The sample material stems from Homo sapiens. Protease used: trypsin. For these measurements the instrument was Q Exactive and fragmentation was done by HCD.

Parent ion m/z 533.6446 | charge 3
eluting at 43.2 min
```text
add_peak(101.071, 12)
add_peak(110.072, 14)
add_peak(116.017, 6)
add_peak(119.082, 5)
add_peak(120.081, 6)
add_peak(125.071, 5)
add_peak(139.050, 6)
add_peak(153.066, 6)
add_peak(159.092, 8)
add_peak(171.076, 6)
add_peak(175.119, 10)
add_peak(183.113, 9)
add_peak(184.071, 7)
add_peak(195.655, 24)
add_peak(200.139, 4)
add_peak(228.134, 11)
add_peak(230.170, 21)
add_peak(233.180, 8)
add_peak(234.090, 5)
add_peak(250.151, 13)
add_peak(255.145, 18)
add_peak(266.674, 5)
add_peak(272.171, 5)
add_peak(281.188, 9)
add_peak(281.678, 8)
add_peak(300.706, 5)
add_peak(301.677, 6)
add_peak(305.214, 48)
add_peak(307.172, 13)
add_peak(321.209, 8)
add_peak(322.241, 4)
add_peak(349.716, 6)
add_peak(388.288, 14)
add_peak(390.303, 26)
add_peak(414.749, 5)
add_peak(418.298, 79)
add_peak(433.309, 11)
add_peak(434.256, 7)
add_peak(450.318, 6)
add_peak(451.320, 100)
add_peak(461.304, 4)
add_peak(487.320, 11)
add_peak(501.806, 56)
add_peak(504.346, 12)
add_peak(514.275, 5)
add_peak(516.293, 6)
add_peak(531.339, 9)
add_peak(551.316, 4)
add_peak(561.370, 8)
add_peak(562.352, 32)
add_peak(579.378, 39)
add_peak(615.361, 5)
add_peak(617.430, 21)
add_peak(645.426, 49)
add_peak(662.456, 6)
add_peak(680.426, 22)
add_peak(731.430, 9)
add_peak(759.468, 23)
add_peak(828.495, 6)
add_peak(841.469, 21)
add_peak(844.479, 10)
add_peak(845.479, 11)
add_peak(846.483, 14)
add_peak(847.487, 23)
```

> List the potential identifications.
[TMTpro]-INLNC[Carbamidomethyl]TQK[TMTpro]
ID confidence: 99%
Also possible: none

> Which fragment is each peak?
mz,ion
451.320,y1
418.298,b1
645.426,b3
305.214,tag ion
579.378,y2
562.352,y2-NH3
390.303,a1
759.468,b4
680.426,y3
617.430,a3
101.071,imm(Q)
504.346,a2
433.309,y1-H2O
228.134,internal NL
281.678,y2-NH3 2+
561.370,y2-H2O
200.139,internal NL-CO

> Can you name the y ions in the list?
y1, y2 and y3.